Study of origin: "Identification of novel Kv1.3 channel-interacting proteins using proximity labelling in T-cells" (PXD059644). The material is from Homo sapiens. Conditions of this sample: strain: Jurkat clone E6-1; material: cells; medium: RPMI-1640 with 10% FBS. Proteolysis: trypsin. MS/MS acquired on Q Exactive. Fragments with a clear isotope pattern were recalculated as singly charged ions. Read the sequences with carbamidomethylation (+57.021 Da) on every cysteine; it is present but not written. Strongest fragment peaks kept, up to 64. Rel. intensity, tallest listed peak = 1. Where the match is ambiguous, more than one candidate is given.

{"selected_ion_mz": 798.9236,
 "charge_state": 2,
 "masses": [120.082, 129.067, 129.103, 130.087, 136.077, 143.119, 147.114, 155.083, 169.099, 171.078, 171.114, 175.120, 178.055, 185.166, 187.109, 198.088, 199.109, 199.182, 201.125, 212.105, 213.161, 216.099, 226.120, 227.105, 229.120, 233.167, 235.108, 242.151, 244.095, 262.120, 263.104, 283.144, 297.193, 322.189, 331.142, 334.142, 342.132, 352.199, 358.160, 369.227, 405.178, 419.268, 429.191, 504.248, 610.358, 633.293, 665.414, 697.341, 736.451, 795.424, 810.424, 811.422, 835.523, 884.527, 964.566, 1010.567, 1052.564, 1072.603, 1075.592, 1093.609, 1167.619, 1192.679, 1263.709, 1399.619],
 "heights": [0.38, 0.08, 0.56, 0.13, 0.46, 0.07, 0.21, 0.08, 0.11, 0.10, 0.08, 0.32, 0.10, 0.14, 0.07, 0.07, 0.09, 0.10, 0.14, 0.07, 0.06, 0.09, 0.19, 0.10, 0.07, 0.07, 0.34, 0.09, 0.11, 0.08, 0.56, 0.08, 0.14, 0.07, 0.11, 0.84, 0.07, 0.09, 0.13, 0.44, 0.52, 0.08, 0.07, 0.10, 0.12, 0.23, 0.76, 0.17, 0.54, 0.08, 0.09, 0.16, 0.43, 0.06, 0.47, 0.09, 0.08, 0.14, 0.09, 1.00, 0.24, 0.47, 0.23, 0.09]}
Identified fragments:
m/z 120.082: Imm-F
m/z 143.119: internal AV-CO
m/z 169.099: internal AP
m/z 171.114: internal AV
m/z 175.120: y1
m/z 201.125: internal VE-CO
m/z 229.120: internal VE
m/z 235.108: a2
m/z 242.151: internal AAV
m/z 263.104: b2
m/z 297.193: internal PAK
m/z 334.142: b3
m/z 352.199: y3-NH3
m/z 369.227: y3
m/z 405.178: b4
m/z 504.248: b5
m/z 633.293: b6
m/z 665.414: y6
m/z 736.451: y7
m/z 835.523: y8
m/z 964.566: y9
m/z 1075.592: y10-H2O
m/z 1093.609: y10
m/z 1192.679: y11
m/z 1263.709: y12
Best match: DFAAVEEVAPAKPPR
Certainty: 99%
PTMs: none
Elemental formula: C72H113N19O22
Mass error: +1.2 ppm
Explained intensity: 63%
Bond coverage: 10 of 14
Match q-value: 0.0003
Protein's organism: Homo sapiens
Measured neutral mass: 1595.833 Da
Residues whose order the peaks leave open: D1-F2, P10-K12